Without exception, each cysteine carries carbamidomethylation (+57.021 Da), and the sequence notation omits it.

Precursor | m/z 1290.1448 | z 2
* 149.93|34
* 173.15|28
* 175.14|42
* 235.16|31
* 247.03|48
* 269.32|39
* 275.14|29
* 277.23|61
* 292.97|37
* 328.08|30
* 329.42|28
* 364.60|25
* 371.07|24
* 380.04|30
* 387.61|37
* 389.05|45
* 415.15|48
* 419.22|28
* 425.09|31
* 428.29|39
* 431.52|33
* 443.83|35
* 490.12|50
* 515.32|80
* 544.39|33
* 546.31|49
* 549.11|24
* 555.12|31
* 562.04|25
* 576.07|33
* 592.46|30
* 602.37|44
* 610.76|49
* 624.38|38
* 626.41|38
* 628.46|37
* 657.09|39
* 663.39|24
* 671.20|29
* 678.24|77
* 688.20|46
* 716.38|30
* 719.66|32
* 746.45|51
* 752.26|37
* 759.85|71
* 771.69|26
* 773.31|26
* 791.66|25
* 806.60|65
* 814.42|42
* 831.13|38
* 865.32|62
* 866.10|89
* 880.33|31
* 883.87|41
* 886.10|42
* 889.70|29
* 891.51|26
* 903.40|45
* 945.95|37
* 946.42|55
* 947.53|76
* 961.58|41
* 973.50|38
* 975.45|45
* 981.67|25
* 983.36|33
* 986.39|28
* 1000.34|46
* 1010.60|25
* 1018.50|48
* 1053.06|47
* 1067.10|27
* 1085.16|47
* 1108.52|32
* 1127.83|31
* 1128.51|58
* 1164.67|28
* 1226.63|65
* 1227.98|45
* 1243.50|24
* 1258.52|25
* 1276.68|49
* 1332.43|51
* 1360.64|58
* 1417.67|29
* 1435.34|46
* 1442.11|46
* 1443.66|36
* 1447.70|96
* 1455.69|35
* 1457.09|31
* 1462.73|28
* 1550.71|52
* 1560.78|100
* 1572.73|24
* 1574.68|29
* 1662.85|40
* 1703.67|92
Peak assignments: y1 (175.14), b2-H2O (275.14), b2 (292.97), y3 (419.22), y4 (490.12), b6 (678.24), y8 (946.42), y11-NH3 (1258.52), y12 (1332.43), y13 (1447.70), y14 (1560.78)
Top candidate: YEVTQGDILLDGESILELTADER
Probability correct: 0.90
Molecular formula: C111H179N27O43 | Mass error: +3.9 ppm | Matched intensity: 14% | Species: Nitrosopumilus maritimus | Order not shown by the fragments: Y1-E2, V3-G6, D7-L9, G12-I15, L16-T19, D21-E22

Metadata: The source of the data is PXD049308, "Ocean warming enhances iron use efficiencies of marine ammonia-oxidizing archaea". Sample organism: Nitrosopumilus maritimus SCM1. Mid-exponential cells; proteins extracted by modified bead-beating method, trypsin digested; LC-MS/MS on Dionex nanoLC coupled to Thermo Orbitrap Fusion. Recorded for this sample: strain: SCM1; material: whole cells; medium: trace metal clean medium with 1 mM ammonia. Digestion protease: trypsin. Instrument for these spectra: Orbitrap Fusion. The fragment scans are low resolution (about ±0.5 m/z).